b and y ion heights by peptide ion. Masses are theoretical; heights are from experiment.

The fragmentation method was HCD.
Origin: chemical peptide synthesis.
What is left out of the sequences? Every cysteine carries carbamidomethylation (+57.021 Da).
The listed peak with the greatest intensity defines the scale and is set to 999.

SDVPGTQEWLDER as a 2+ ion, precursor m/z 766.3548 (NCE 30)
175.119 50 y1
203.066 60 b2
302.135 60 b3
304.162 220 y2
419.188 40 y3
532.273 30 y4
615.791 999 y10^2
665.325 60 y11^2
718.352 90 y5
847.394 80 y6
975.453 70 y7
1076.501 50 y8
1133.522 110 y9
1230.575 360 y10

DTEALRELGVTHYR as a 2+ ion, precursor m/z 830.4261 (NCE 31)
175.119 200 y1
217.082 20 b2
338.182 40 y2
346.124 50 b3
417.162 50 b4
475.241 40 y3
530.246 10 b5
565.807 20 y9^2
576.289 50 y4
593.309 20 b11^2
622.349 20 y10^2
657.867 260 y11^2
661.839 40 b12^2
675.357 10 y5
686.347 30 b6
722.389 30 y12^2
732.379 80 y6
743.370 40 b13^2
772.913 999 y13^2
815.389 30 b7
845.463 90 y7
928.473 20 b8
974.505 100 y8
985.495 20 b9
1084.563 40 b10
1185.611 60 b11
1322.670 30 b12
1485.733 70 b13

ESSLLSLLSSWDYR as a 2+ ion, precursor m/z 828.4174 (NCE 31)
175.119 70 y1
217.082 30 b2
304.114 160 b3
338.182 529 y2
417.198 140 b4
453.209 60 y3
530.282 60 b5
617.314 20 b6
639.289 80 y4
726.321 220 y5
730.398 20 b7
813.353 759 y6
926.437 649 y7
1039.521 340 y8
1126.553 999 y9
1239.637 360 y10
1352.721 50 y11
1439.753 20 y12

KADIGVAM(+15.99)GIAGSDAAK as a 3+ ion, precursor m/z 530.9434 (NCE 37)
147.113 140 y1
200.139 50 b2
218.150 140 y2
243.140 10 b5^2
289.187 180 y3
292.674 20 b6^2
315.166 70 b3
328.192 90 b7^2
401.710 70 b8^2
404.214 60 y4
428.250 70 b4
430.221 20 b9^2
485.272 100 b5
491.246 80 y5
548.267 410 y6
584.340 330 b6
619.305 999 y7
655.377 420 b7
732.389 60 y8
789.410 230 y9
802.413 60 b8
859.434 200 b9
936.445 20 y10
972.518 20 b10

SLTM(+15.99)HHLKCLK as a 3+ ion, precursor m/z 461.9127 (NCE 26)
147.113 20 y1
201.123 120 b2
331.207 10 y5^2
399.736 30 y6^2
420.228 20 y3
468.266 80 y7^2
541.784 60 y8^2
548.323 30 y4
592.307 999 y9^2
619.313 20 b10^2
648.849 50 y10^2
661.407 20 y5
798.465 30 y6
935.524 20 y7

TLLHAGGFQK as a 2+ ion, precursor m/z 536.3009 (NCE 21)
147.113 130 y1
215.139 390 b2
275.171 30 y2
328.223 130 b3
372.693 460 y7^2
429.235 999 y8^2
463.248 30 b9^2
465.282 210 b4
479.261 30 y4
485.777 80 y9^2
593.341 30 b6
607.320 360 y6
650.362 10 b7
744.379 430 y7
797.430 60 b8
857.463 290 y8
925.489 140 b9

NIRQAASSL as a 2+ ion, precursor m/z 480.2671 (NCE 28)
132.102 460 y1
219.134 819 y2
228.134 80 b2
256.651 10 b4^2
292.169 100 b5^2
306.166 130 y3
327.688 110 b6^2
371.204 80 b7^2
377.203 20 y4
384.235 80 b3
414.720 20 b8^2
512.294 70 b4
583.331 350 b5
654.368 999 b6
732.400 330 y7
741.400 979 b7
828.432 639 b8
845.484 20 y8

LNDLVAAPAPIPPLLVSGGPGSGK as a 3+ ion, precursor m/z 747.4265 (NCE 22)
147.113 10 y1
343.161 20 b3
456.245 10 b4
555.314 30 b5
559.283 40 y7
583.332 999 y13^2
626.351 30 b6
646.315 60 y8
688.401 50 y15^2
697.388 90 b7
745.384 50 y9
772.446 170 y17^2
807.964 70 y18^2
843.483 50 y19^2
858.468 20 y10
865.478 70 b9
893.017 20 y20^2
1068.605 70 y12
1075.615 200 b11
1165.658 150 y13

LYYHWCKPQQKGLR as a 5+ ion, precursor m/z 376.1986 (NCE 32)
175.119 442 y1
237.163 32 y4^2
276.168 74 y7^3
288.203 126 y2
345.224 852 y3
351.165 21 b7^3
365.222 21 y6^2
372.210 21 y9^3
413.748 610 y7^2
434.236 21 y10^3
473.319 400 y4
477.796 221 y8^2
479.923 662 y11^3
534.277 95 y12^3
557.811 263 y9^2
601.378 400 y5
650.851 442 y10^2
719.380 21 y11^2
729.437 231 y6
826.489 999 y7
954.584 126 y8
1114.615 42 y9

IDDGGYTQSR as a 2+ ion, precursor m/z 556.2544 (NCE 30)
175.119 40 y1
229.118 410 b2
262.151 90 y2
344.145 120 b3
390.210 100 y3
458.188 10 b5
491.257 330 y4
499.712 10 y9^2
654.321 170 y5
711.342 240 y6
768.363 480 y7
883.390 999 y8
998.417 929 y9

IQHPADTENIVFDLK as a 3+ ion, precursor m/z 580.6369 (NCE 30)
147.113 190 y1
242.150 140 b2
260.197 509 y2
311.184 20 y5^2
331.666 70 b6^2
375.224 110 y3
379.209 300 b3
382.190 20 b7^2
446.712 30 b8^2
489.269 30 y8^2
503.733 140 b9^2
522.292 639 y4
547.299 30 b5
560.275 60 b10^2
621.361 999 y5
662.326 130 b6
734.445 210 y6
749.880 130 y13^2
763.373 180 b7
848.488 290 y7
892.416 220 b8
977.530 40 y8
1006.459 500 b9
1119.543 40 b10

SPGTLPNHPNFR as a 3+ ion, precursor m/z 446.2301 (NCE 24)
185.092 188 b2
242.114 43 b3
267.145 87 y4^2
335.675 29 y5^2
343.161 43 b4
402.704 43 b8^2
441.222 565 y7^2
456.245 43 b5
497.764 203 y8^2
533.283 246 y4
548.288 116 y9^2
576.799 999 y10^2
625.325 87 y11^2
667.341 29 b7
670.342 29 y5
881.438 58 y7

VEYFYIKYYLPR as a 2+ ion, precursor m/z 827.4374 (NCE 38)
175.119 100 y1
229.118 999 b2
272.172 310 y2
385.256 110 y3
392.182 380 b3
420.242 50 y6^2
476.784 10 y7^2
539.250 60 b4
548.319 220 y4
558.316 30 y8^2
631.850 20 y9^2
711.382 490 y5
713.382 10 y10^2
839.477 619 y6
952.561 420 y7
1115.625 440 y8
1262.693 220 y9
1425.757 140 y10
1554.799 20 y11

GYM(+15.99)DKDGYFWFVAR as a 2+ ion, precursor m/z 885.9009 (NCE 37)
175.119 310 y1
221.092 300 b2
246.156 190 y2
345.224 160 y3
368.127 60 b3
492.293 300 y4
644.827 100 y10^2
678.372 330 y5
702.341 40 y11^2
726.276 40 b6
775.858 30 y12^2
825.441 470 y6
988.504 200 y7
1045.525 999 y8
1160.552 869 y9
1288.647 220 y10
1403.674 180 y11